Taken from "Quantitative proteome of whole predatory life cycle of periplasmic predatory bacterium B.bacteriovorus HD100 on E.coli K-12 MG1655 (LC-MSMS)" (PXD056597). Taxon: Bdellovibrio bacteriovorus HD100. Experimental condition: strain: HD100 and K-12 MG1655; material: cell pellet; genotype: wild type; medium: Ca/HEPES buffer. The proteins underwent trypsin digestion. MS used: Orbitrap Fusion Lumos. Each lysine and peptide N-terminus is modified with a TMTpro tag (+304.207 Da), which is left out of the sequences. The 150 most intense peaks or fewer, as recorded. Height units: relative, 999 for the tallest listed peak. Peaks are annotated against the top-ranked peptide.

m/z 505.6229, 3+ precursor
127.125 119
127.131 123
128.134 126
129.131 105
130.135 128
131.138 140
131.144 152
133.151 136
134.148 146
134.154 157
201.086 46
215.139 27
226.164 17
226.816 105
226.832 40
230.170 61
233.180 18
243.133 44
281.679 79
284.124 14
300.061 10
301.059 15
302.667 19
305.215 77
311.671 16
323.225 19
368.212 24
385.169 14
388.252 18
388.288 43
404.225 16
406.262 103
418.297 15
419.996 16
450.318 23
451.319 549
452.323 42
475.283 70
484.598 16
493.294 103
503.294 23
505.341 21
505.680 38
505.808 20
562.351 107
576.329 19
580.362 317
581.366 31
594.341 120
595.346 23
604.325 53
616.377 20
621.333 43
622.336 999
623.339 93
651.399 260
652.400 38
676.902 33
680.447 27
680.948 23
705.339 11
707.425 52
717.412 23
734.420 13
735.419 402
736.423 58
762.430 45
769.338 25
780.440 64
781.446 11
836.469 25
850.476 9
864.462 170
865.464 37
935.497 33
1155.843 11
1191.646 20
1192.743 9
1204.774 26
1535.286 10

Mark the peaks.
622.336	b3
451.319	y1
735.419	b4
580.362	y2
651.399	y3
864.462	b5
134.154	reporter ion
131.144	reporter ion
134.148	reporter ion
131.138	reporter ion
133.151	reporter ion
130.135	reporter ion
128.134	reporter ion
127.131	reporter ion
594.341	a3
127.125	reporter ion
562.351	y2-H2O
129.131	reporter ion
406.262	b1
493.294	b2
623.339	b3 iso1
281.679	y2-H2O 2+
305.215	cleaved tag
475.283	b2-H2O
780.440	y4
736.423	b4 iso1
604.325	b3-H2O
707.425	a4
201.086	int(EA)
762.430	y4-H2O
243.133	int(EL)
452.323	y1 iso1
652.400	y3 iso1
865.464	b5 iso1
935.497	b6
581.366	y2 iso1
215.139	int(EL-CO)
836.469	a5
595.346	a3 iso1
717.412	b4-H2O
226.164	y1 2+
781.446	y4 iso1

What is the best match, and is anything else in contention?
TSELEAEK
Probability: 0.99